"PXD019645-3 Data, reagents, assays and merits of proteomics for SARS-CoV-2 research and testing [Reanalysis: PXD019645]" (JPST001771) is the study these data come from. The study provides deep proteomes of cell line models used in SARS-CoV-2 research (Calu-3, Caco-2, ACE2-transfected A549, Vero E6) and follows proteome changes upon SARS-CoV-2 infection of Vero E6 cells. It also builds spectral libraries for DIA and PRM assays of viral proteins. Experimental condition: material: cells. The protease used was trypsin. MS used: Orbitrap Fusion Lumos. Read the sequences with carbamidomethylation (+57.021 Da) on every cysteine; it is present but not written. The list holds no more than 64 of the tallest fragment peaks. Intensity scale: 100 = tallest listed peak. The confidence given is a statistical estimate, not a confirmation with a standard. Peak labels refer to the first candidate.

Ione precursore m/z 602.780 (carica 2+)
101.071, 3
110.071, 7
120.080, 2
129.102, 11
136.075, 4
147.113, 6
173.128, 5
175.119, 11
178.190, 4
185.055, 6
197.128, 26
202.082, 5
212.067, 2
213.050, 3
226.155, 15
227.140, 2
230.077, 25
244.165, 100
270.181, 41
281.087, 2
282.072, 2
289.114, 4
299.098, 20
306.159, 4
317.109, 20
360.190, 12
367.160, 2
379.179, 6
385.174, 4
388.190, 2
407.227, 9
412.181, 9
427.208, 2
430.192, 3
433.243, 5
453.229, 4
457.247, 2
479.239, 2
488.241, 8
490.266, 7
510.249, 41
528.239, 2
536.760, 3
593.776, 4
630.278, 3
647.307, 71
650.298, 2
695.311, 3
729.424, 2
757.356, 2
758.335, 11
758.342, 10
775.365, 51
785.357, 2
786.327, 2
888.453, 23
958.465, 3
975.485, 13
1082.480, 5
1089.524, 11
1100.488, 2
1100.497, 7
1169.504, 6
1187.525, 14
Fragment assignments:
175.119,y1
306.159,y2
453.229,y3
510.249,y4
647.307,y5
775.365,y6
388.190,y6++
888.453,y7
975.485,y8
488.241,y8++
1089.524,y9
230.077,b2
317.109,b3
430.192,b4
695.311,b6
630.278,y5-NH3
758.342,y6-NH3
958.465,y8-NH3
479.239,y8-H2O++
536.760,y9-NH3++
212.067,b2-H2O
213.050,b2-NH3
299.098,b3-H2O
412.181,b4-H2O
202.082,a2
289.114,a3
593.776,p-H2O++
101.071,imm. Q
110.071,imm. H
120.080,imm. F
Ranked matches:
- DNSLQHGFMR (0.99)
PTMs: none | Observed mass: 1203.545 Da | Residues the ladder does not order: none